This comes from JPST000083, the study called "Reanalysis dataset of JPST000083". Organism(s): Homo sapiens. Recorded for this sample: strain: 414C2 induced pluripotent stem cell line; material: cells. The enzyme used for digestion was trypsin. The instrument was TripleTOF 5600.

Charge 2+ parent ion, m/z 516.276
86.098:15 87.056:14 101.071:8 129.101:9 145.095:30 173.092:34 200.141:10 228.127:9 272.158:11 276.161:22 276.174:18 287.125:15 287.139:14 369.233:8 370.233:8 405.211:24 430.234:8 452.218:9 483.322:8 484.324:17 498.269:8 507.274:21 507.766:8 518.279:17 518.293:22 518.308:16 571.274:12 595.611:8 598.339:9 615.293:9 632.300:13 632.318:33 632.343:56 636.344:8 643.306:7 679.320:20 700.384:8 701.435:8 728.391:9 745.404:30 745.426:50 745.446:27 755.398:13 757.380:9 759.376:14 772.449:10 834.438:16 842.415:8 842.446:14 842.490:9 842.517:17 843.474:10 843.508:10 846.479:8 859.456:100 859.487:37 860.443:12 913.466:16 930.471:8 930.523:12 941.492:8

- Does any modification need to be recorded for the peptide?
  No, nothing to report.

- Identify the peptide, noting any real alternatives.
    TANLNLETR 99%

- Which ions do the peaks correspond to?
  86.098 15 imm L/I
87.056 14 imm N
101.071 8 ?
129.101 9 ?
145.095 30 a2
173.092 34 b2
200.141 10 ?
228.127 9 ?
272.158 11 ?
276.161 22 ?
276.174 18 ?
287.125 15 ?
287.139 14 b3
369.233 8 ?
370.233 8 ?
405.211 24 y3
430.234 8 y7++
452.218 9 ?
483.322 8 ?
484.324 17 ?
498.269 8 ?
507.274 21 precursor-H2O++
507.766 8 precursor-NH3++
518.279 17 ?
518.293 22 y4
518.308 16 ?
571.274 12 ?
595.611 8 ?
598.339 9 ?
615.293 9 ?
632.300 13 ?
632.318 33 ?
632.343 56 y5
636.344 8 ?
643.306 7 ?
679.320 20 ?
700.384 8 ?
701.435 8 ?
728.391 9 y6-NH3
745.404 30 ?
745.426 50 y6
745.446 27 ?
755.398 13 ?
757.380 9 ?
759.376 14 ?
772.449 10 ?
834.438 16 ?
842.415 8 ?
842.446 14 y7-NH3
842.490 9 ?
842.517 17 ?
843.474 10 ?
843.508 10 ?
846.479 8 ?
859.456 100 y7
859.487 37 ?
860.443 12 ?
913.466 16 y8-NH3
930.471 8 ?
930.523 12 ?
941.492 8 ?

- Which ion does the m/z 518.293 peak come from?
  The peak at m/z 518.293 comes from y4, that is, the last 4 residues (LETR), charge 1+.